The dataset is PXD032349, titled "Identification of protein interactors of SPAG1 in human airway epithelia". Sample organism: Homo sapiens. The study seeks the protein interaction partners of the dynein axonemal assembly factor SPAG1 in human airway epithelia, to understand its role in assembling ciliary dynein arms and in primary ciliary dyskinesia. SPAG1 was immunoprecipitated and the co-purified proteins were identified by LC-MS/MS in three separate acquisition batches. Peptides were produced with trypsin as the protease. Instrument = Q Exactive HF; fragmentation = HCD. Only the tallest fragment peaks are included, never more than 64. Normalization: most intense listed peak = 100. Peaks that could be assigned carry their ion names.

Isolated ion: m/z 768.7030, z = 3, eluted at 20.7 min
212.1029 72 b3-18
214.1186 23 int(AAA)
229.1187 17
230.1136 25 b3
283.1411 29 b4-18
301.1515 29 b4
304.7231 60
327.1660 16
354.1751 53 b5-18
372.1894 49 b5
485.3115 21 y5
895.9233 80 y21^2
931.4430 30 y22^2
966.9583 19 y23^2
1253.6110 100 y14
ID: ASAAAAAGGGATGHPGGGQGAEN(deam)PAGLK (prob. 0.70); or ASAAAAAGGGATGHPGGGQ(deam)GAENPAGLK (prob. 0.15)
Source protein: Sperm-associated antigen 1 (SPAG1, Q07617)
Residues: 422-449
Measured neutral mass: 2303.087 Da